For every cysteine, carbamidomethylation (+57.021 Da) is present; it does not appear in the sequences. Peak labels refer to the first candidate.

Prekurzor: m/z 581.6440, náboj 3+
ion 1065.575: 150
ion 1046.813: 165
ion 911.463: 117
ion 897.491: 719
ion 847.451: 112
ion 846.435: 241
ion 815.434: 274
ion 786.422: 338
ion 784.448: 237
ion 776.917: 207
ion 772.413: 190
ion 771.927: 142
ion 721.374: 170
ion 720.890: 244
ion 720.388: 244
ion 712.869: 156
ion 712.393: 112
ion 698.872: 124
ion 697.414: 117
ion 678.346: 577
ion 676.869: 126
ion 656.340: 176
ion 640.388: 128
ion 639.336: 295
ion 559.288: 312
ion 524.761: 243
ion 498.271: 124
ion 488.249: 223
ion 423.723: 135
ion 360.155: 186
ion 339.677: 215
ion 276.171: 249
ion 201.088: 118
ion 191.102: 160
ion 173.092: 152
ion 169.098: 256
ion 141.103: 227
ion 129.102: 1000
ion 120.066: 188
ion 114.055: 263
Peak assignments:
114.055,b1
120.066,y1
141.103,internal-PA-28
169.098,internal-PA
173.092,a2
191.102,y2
201.088,b2
276.171,internal-FK
339.677,y6^2
360.155,internal-PDF
423.723,y8^2
488.249,internal-PDFK
559.288,internal-PDFKA
639.336,b13^2
656.340,internal-PAPDFK
678.346,y6
712.869,b14^2
771.927,y15^2
776.917,b15^2
815.434,y16^2
846.435,y8
897.491,b9
1065.575,b11
Sequence: (ac)-ASGNARIGKPAPDFKAT, very high, 99%
PTMs: acetylation on the N-terminus | Matched intensity: 60% | Cleavages seen: 8 of 16 | From protein: Peroxiredoxin-2 (PRDX2, P32119) | Protein positions: 2-18 | Protein's organism: Homo sapiens

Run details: This one is from Homo sapiens. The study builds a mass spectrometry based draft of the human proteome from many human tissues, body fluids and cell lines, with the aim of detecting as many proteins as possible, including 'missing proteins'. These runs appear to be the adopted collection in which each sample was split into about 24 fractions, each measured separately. Tandem mass spectra were obtained by HCD.